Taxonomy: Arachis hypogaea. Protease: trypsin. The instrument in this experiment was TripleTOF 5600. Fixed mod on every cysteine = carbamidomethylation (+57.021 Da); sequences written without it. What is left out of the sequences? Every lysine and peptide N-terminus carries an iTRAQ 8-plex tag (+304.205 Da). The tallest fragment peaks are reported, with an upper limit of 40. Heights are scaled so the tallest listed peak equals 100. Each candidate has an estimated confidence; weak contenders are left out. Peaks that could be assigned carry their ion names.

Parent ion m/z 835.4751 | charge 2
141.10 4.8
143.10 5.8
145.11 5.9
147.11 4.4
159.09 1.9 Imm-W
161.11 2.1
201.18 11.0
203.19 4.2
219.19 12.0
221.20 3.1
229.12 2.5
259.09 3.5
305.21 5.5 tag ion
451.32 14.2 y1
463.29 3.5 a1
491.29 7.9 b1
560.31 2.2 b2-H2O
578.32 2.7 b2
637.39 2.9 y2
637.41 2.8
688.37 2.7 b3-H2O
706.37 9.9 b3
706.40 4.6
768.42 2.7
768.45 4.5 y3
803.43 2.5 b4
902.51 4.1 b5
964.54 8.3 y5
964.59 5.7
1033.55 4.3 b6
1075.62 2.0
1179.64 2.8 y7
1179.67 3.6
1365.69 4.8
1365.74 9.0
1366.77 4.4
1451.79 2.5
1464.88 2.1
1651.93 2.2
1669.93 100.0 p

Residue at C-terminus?
Lysine, i.e. K.

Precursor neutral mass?
1668.936 Da [(m/z − 1.00728) × 2].

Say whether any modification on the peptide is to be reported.
No, none to report.

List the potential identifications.
WSQPVMWK
Match confidence: 0.99